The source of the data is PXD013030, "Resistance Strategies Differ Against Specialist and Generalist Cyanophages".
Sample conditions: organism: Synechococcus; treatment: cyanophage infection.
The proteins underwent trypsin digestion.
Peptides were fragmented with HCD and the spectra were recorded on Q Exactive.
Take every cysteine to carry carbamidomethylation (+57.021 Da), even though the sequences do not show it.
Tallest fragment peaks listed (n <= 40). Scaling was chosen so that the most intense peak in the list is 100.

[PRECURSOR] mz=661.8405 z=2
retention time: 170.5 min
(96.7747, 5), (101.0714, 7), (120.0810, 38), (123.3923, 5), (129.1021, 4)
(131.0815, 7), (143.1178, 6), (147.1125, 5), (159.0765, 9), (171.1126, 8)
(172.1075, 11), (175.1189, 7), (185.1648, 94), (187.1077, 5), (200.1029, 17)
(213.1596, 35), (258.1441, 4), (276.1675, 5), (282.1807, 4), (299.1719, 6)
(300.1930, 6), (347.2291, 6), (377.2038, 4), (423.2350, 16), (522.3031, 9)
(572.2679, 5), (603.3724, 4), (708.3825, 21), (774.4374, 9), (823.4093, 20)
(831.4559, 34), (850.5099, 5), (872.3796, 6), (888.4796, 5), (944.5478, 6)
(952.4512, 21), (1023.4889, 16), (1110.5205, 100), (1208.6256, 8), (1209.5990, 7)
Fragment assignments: {"Imm-F": 120.0810, "int SA-CO": 131.0815, "int SA": 159.0765, "y1": 175.1189, "a2": 185.1648, "int VS": 187.1077, "b2": 213.1596, "int VSA": 258.1441, "y2": 276.1675, "b3-H2O": 282.1807, "b3": 300.1930, "y3": 423.2350, "y4": 522.3031, "y5": 708.3825, "y6": 823.4093, "y7": 952.4512, "y8": 1023.4889, "y9": 1110.5205, "y10": 1209.5990}
First choice: LVSAEDWVFTR
Match confidence: 99%
Alternatives: -
Mods: none
Calculated monoisotopic mass: 1321.6667 Da
Explained intensity: 72%
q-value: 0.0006
Measured neutral mass: 1321.666 Da